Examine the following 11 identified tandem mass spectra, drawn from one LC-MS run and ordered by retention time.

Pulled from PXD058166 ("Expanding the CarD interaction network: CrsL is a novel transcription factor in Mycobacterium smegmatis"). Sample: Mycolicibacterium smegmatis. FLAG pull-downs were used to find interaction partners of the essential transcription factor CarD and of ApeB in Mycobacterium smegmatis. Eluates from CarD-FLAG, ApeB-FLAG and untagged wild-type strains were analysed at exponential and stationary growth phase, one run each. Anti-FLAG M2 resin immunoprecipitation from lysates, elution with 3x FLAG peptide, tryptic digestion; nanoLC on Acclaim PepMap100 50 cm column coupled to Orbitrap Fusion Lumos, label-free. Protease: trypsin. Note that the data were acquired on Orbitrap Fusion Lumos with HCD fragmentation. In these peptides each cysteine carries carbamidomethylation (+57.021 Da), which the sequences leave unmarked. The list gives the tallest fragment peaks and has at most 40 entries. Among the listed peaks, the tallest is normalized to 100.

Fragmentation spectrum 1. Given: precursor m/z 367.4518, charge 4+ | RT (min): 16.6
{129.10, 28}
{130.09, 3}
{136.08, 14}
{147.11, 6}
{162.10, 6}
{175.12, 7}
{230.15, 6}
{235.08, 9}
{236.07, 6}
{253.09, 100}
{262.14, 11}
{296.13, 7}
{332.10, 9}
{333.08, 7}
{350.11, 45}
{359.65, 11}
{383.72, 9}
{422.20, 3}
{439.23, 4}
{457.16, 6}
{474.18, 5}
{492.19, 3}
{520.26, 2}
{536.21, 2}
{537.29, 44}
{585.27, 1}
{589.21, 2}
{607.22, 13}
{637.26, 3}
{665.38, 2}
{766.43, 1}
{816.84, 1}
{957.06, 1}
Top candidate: NPLNYVTKPQHR (confidence 90%)
Calculated mass: 1465.7790 Da
Error: -0.6 ppm
Backbone bonds with an ion: 5 of 11
What each peak is:
{129.10, 28} = ?
{130.09, 3} = ?
{136.08, 14} = Imm-Y
{147.11, 6} = ?
{162.10, 6} = ?
{175.12, 7} = y1
{230.15, 6} = ?
{235.08, 9} = ?
{236.07, 6} = ?
{253.09, 100} = ?
{262.14, 11} = ?
{296.13, 7} = ?
{332.10, 9} = ?
{333.08, 7} = ?
{350.11, 45} = ?
{359.65, 11} = ?
{383.72, 9} = y6++
{422.20, 3} = b4-NH3
{439.23, 4} = b4
{457.16, 6} = ?
{474.18, 5} = ?
{492.19, 3} = ?
{520.26, 2} = y4-NH3
{536.21, 2} = ?
{537.29, 44} = y4
{585.27, 1} = b5-NH3
{589.21, 2} = ?
{607.22, 13} = ?
{637.26, 3} = ?
{665.38, 2} = y5
{766.43, 1} = y6
{816.84, 1} = ?
{957.06, 1} = ?

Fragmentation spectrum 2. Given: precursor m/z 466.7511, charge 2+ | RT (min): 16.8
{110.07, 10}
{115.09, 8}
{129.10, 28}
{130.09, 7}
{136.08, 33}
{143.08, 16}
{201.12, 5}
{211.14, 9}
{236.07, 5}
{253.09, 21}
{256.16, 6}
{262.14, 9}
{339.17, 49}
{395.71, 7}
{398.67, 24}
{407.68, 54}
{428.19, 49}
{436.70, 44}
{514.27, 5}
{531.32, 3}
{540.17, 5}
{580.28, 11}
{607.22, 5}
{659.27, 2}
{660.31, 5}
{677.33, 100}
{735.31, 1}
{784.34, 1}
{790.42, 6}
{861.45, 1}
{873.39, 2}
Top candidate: AALPNRQY (confidence 99%)
Calculated mass: 931.4876 Da
Error: +0.1 ppm
Backbone bonds with an ion: 4 of 7
What each peak is:
{110.07, 10} = ?
{115.09, 8} = a2
{129.10, 28} = ?
{130.09, 7} = ?
{136.08, 33} = Imm-Y
{143.08, 16} = b2
{201.12, 5} = ?
{211.14, 9} = LP internal
{236.07, 5} = ?
{253.09, 21} = ?
{256.16, 6} = b3
{262.14, 9} = ?
{339.17, 49} = y5++
{395.71, 7} = y6++
{398.67, 24} = ?
{407.68, 54} = ?
{428.19, 49} = ?
{436.70, 44} = ?
{514.27, 5} = ?
{531.32, 3} = ?
{540.17, 5} = ?
{580.28, 11} = y4
{607.22, 5} = ?
{659.27, 2} = ?
{660.31, 5} = y5-NH3
{677.33, 100} = y5
{735.31, 1} = ?
{784.34, 1} = ?
{790.42, 6} = y6
{861.45, 1} = y7
{873.39, 2} = ?

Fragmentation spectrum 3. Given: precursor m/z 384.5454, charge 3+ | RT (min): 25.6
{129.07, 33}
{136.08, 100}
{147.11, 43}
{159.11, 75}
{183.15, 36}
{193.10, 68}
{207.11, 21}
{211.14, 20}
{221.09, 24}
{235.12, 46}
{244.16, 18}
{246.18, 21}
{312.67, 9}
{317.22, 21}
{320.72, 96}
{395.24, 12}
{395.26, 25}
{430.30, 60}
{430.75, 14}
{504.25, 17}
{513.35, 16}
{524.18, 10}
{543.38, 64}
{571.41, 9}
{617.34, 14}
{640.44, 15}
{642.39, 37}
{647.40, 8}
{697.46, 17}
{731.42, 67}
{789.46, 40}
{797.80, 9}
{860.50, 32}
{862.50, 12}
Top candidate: AGYAFERIPK (confidence 99%)
Calculated mass: 1150.6135 Da
Error: +0.8 ppm
Backbone bonds with an ion: 7 of 9
What each peak is:
{129.07, 33} = b2
{136.08, 100} = Imm-Y
{147.11, 43} = y1
{159.11, 75} = ?
{183.15, 36} = ?
{193.10, 68} = ?
{207.11, 21} = ?
{211.14, 20} = ?
{221.09, 24} = ?
{235.12, 46} = ?
{244.16, 18} = y2
{246.18, 21} = ?
{312.67, 9} = ?
{317.22, 21} = ?
{320.72, 96} = ?
{395.24, 12} = y6++
{395.26, 25} = ?
{430.30, 60} = ?
{430.75, 14} = y7++
{504.25, 17} = AFER internal
{513.35, 16} = y4
{524.18, 10} = ?
{543.38, 64} = ?
{571.41, 9} = ?
{617.34, 14} = ?
{640.44, 15} = ?
{642.39, 37} = y5
{647.40, 8} = ?
{697.46, 17} = ?
{731.42, 67} = ?
{789.46, 40} = y6
{797.80, 9} = ?
{860.50, 32} = y7
{862.50, 12} = ?

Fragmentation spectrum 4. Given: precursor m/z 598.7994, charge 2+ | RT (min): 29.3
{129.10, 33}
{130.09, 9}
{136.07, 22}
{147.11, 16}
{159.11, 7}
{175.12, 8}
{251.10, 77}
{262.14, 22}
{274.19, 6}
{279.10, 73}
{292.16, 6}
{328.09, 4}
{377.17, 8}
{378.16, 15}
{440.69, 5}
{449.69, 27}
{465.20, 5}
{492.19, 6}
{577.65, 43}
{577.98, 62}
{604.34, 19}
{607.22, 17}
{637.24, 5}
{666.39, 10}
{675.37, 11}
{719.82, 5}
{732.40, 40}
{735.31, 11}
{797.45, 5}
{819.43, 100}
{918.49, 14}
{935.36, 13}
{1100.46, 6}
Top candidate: DYVSGATSQLR (confidence 99%)
Calculated mass: 1195.5833 Da
Error: +0.8 ppm
Backbone bonds with an ion: 6 of 10
What each peak is:
{129.10, 33} = ?
{130.09, 9} = ?
{136.07, 22} = Imm-Y
{147.11, 16} = ?
{159.11, 7} = ?
{175.12, 8} = y1
{251.10, 77} = a2
{262.14, 22} = ?
{274.19, 6} = ?
{279.10, 73} = b2
{292.16, 6} = ?
{328.09, 4} = ?
{377.17, 8} = ?
{378.16, 15} = b3
{440.69, 5} = ?
{449.69, 27} = ?
{465.20, 5} = b4
{492.19, 6} = ?
{577.65, 43} = ?
{577.98, 62} = ?
{604.34, 19} = y5
{607.22, 17} = ?
{637.24, 5} = ?
{666.39, 10} = ?
{675.37, 11} = y6
{719.82, 5} = ?
{732.40, 40} = y7
{735.31, 11} = ?
{797.45, 5} = ?
{819.43, 100} = y8
{918.49, 14} = y9
{935.36, 13} = ?
{1100.46, 6} = ?

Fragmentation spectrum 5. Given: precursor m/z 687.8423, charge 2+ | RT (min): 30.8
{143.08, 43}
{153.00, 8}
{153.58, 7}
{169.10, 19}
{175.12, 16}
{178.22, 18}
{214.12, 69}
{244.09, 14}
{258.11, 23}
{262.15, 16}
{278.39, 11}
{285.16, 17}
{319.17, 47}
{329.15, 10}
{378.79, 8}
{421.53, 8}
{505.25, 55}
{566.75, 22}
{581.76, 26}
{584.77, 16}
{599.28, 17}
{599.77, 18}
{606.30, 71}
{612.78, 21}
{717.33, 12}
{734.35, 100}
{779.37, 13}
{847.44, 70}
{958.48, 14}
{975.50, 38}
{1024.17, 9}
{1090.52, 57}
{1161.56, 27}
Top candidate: AAAADQLQTWGSR (confidence 99%)
Calculated mass: 1373.6688 Da
Error: +0.9 ppm
Backbone bonds with an ion: 11 of 12
What each peak is:
{143.08, 43} = b2
{153.00, 8} = ?
{153.58, 7} = ?
{169.10, 19} = ?
{175.12, 16} = y1
{178.22, 18} = ?
{214.12, 69} = b3
{244.09, 14} = DQ internal
{258.11, 23} = AAD internal
{262.15, 16} = y2
{278.39, 11} = ?
{285.16, 17} = b4
{319.17, 47} = y3
{329.15, 10} = AAAD internal
{378.79, 8} = ?
{421.53, 8} = ?
{505.25, 55} = y4
{566.75, 22} = ?
{581.76, 26} = ?
{584.77, 16} = ?
{599.28, 17} = ?
{599.77, 18} = ?
{606.30, 71} = y5
{612.78, 21} = ?
{717.33, 12} = y6-NH3
{734.35, 100} = y6
{779.37, 13} = ?
{847.44, 70} = y7
{958.48, 14} = ?
{975.50, 38} = y8
{1024.17, 9} = ?
{1090.52, 57} = y9
{1161.56, 27} = y10

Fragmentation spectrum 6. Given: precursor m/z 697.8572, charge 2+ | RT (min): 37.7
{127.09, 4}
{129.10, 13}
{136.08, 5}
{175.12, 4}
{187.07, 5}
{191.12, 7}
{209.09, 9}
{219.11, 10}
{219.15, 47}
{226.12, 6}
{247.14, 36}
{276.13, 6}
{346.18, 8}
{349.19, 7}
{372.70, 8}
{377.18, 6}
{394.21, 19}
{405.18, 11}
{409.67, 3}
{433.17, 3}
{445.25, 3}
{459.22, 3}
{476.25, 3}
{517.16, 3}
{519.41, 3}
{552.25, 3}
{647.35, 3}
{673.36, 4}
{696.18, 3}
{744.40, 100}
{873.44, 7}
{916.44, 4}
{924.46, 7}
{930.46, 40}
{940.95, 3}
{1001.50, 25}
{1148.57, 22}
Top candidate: FVFAGEPTTVGNR (confidence 99%)
Calculated mass: 1393.6990 Da
Error: +0.6 ppm
Backbone bonds with an ion: 9 of 12
What each peak is:
{127.09, 4} = ?
{129.10, 13} = ?
{136.08, 5} = ?
{175.12, 4} = y1
{187.07, 5} = GE internal
{191.12, 7} = FA-CO internal
{209.09, 9} = ?
{219.11, 10} = FA internal
{219.15, 47} = a2
{226.12, 6} = ?
{247.14, 36} = b2
{276.13, 6} = FAG internal
{346.18, 8} = y3
{349.19, 7} = ?
{372.70, 8} = y7++
{377.18, 6} = ?
{394.21, 19} = b3
{405.18, 11} = FAGE internal
{409.67, 3} = ?
{433.17, 3} = ?
{445.25, 3} = y4
{459.22, 3} = ?
{476.25, 3} = ?
{517.16, 3} = ?
{519.41, 3} = ?
{552.25, 3} = ?
{647.35, 3} = y6
{673.36, 4} = ?
{696.18, 3} = ?
{744.40, 100} = y7
{873.44, 7} = y8
{916.44, 4} = ?
{924.46, 7} = ?
{930.46, 40} = y9
{940.95, 3} = ?
{1001.50, 25} = y10
{1148.57, 22} = y11

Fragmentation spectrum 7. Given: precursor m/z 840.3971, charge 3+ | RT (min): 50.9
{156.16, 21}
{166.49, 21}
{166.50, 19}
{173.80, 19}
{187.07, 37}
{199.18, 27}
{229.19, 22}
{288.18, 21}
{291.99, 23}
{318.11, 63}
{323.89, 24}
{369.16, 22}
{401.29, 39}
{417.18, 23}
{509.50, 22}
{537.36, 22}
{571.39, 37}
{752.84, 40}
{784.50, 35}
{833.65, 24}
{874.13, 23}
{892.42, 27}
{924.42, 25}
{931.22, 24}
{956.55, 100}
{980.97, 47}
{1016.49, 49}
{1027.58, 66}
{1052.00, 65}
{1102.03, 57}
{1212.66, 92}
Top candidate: DAMVAALTELHDTDEWKEAM(+15.99)VK (confidence 90%)
Calculated mass: 2518.1720 Da
Error: -1.0 ppm
Backbone bonds with an ion: 7 of 21
What each peak is:
{156.16, 21} = ?
{166.49, 21} = ?
{166.50, 19} = ?
{173.80, 19} = ?
{187.07, 37} = b2
{199.18, 27} = ?
{229.19, 22} = ?
{288.18, 21} = ?
{291.99, 23} = ?
{318.11, 63} = b3
{323.89, 24} = ?
{369.16, 22} = ?
{401.29, 39} = ?
{417.18, 23} = b4
{509.50, 22} = ?
{537.36, 22} = ?
{571.39, 37} = ?
{752.84, 40} = y12++
{784.50, 35} = ?
{833.65, 24} = ?
{874.13, 23} = ?
{892.42, 27} = y15-CH4SO++
{924.42, 25} = y15++
{931.22, 24} = ?
{956.55, 100} = ?
{980.97, 47} = y16++
{1016.49, 49} = y17++
{1027.58, 66} = ?
{1052.00, 65} = y18++
{1102.03, 57} = ?
{1212.66, 92} = ?

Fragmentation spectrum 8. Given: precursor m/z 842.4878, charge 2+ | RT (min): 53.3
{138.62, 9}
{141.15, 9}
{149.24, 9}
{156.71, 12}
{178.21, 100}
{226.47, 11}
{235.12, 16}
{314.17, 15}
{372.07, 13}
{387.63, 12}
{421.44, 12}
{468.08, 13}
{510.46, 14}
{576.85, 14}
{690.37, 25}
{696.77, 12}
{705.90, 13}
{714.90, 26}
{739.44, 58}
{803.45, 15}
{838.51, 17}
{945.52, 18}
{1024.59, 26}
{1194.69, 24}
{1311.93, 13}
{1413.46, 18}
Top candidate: AALPHGLWVPVLPGTR (confidence 90%)
Calculated mass: 1682.9620 Da
Error: -0.6 ppm
Backbone bonds with an ion: 5 of 15
What each peak is:
{138.62, 9} = ?
{141.15, 9} = ?
{149.24, 9} = ?
{156.71, 12} = ?
{178.21, 100} = ?
{226.47, 11} = ?
{235.12, 16} = ?
{314.17, 15} = ?
{372.07, 13} = ?
{387.63, 12} = ?
{421.44, 12} = ?
{468.08, 13} = ?
{510.46, 14} = ?
{576.85, 14} = ?
{690.37, 25} = PHGLWV internal
{696.77, 12} = ?
{705.90, 13} = y13-H2O++
{714.90, 26} = y13++
{739.44, 58} = y7
{803.45, 15} = ?
{838.51, 17} = y8
{945.52, 18} = b9
{1024.59, 26} = y9
{1194.69, 24} = y11
{1311.93, 13} = ?
{1413.46, 18} = ?

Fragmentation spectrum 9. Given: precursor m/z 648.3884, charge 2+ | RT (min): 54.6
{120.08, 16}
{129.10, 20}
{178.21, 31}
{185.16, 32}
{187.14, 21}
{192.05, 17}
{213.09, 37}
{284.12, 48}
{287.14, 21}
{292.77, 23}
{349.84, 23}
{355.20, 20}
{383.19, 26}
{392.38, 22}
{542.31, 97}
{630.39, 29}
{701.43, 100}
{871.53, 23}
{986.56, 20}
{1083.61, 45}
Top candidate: LVPDAVASLAALR (confidence 90%)
Calculated mass: 1294.7609 Da
Error: +1.0 ppm
Backbone bonds with an ion: 5 of 12
What each peak is:
{120.08, 16} = ?
{129.10, 20} = ?
{178.21, 31} = ?
{185.16, 32} = a2
{187.14, 21} = ?
{192.05, 17} = ?
{213.09, 37} = PD internal
{284.12, 48} = PDA internal
{287.14, 21} = ?
{292.77, 23} = ?
{349.84, 23} = ?
{355.20, 20} = ?
{383.19, 26} = VPDA internal
{392.38, 22} = ?
{542.31, 97} = y11++
{630.39, 29} = y6
{701.43, 100} = y7
{871.53, 23} = y9
{986.56, 20} = y10
{1083.61, 45} = y11

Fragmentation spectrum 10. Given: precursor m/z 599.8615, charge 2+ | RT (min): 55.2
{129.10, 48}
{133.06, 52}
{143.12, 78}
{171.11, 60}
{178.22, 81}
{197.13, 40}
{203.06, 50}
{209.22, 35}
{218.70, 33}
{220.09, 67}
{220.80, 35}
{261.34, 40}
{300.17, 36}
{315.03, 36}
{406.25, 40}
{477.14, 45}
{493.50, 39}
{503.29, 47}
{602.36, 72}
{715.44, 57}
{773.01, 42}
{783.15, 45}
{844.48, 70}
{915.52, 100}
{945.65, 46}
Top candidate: AVIAELVQSLR (confidence 99%)
Calculated mass: 1197.7081 Da
Error: +0.3 ppm
Backbone bonds with an ion: 6 of 10
What each peak is:
{129.10, 48} = ?
{133.06, 52} = ?
{143.12, 78} = a2
{171.11, 60} = b2
{178.22, 81} = ?
{197.13, 40} = ?
{203.06, 50} = ?
{209.22, 35} = ?
{218.70, 33} = ?
{220.09, 67} = ?
{220.80, 35} = ?
{261.34, 40} = ?
{300.17, 36} = ?
{315.03, 36} = ?
{406.25, 40} = ?
{477.14, 45} = ?
{493.50, 39} = ?
{503.29, 47} = y4
{602.36, 72} = y5
{715.44, 57} = y6
{773.01, 42} = ?
{783.15, 45} = ?
{844.48, 70} = y7
{915.52, 100} = y8
{945.65, 46} = ?

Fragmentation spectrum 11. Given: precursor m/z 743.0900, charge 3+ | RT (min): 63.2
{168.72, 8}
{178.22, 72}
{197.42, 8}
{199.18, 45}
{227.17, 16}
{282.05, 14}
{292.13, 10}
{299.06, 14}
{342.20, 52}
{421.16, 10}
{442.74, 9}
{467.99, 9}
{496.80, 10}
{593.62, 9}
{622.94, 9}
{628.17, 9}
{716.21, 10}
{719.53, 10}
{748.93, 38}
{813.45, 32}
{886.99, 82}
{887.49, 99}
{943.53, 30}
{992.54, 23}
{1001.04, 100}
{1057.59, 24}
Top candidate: ILDIFEGTQQIQQLVVARR (confidence 90%)
Calculated mass: 2226.2485 Da
Error: -0.1 ppm
Backbone bonds with an ion: 6 of 18
What each peak is:
{168.72, 8} = ?
{178.22, 72} = ?
{197.42, 8} = ?
{199.18, 45} = a2
{227.17, 16} = b2
{282.05, 14} = ?
{292.13, 10} = ?
{299.06, 14} = ?
{342.20, 52} = b3
{421.16, 10} = ?
{442.74, 9} = ?
{467.99, 9} = ?
{496.80, 10} = ?
{593.62, 9} = ?
{622.94, 9} = ?
{628.17, 9} = ?
{716.21, 10} = ?
{719.53, 10} = ?
{748.93, 38} = y13++
{813.45, 32} = y14++
{886.99, 82} = y15++
{887.49, 99} = y15++ M+1
{943.53, 30} = y16++
{992.54, 23} = ?
{1001.04, 100} = y17++
{1057.59, 24} = y18++